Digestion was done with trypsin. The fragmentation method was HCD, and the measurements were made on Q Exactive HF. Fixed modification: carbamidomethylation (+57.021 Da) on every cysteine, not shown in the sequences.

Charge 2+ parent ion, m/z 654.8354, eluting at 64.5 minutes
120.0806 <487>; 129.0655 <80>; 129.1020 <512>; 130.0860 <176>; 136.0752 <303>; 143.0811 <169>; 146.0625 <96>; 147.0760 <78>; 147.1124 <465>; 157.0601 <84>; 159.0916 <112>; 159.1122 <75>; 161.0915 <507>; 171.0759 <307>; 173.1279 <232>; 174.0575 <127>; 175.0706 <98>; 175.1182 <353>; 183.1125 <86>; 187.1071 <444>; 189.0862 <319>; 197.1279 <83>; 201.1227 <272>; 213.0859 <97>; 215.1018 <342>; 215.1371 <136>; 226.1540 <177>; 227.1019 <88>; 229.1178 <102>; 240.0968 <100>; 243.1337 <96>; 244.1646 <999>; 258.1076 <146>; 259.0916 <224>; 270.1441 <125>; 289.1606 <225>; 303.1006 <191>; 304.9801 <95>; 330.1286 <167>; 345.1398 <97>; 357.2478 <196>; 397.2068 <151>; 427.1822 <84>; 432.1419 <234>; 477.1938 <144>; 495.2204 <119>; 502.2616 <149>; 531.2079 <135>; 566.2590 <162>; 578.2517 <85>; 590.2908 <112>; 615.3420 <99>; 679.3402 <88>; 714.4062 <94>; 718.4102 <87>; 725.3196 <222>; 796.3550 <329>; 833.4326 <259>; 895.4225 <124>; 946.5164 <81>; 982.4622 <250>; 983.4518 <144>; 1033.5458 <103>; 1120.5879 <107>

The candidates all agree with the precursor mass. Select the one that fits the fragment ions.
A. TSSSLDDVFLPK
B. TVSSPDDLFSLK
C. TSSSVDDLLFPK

TSSSLDDVFLPK, candidate A. Matched b and y ions: 9 for A, 2 for B and 6 for C.

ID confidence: 0.99
Assignments:
m/z 147.1124: y1
m/z 244.1646: y2
m/z 357.2478: y3
m/z 718.4102: y6
m/z 833.4326: y7
m/z 946.5164: y8
m/z 1033.5458: y9
m/z 1120.5879: y10
m/z 189.0862: b2
m/z 129.1020: y1-H2O
m/z 130.0860: y1-NH3
m/z 226.1540: y2-H2O
m/z 171.0759: b2-H2O
m/z 258.1076: b3-H2O
m/z 345.1398: b4-H2O
m/z 161.0915: a2
m/z 330.1286: int DDV
m/z 477.1938: int DDVF
m/z 120.0806: Imm-F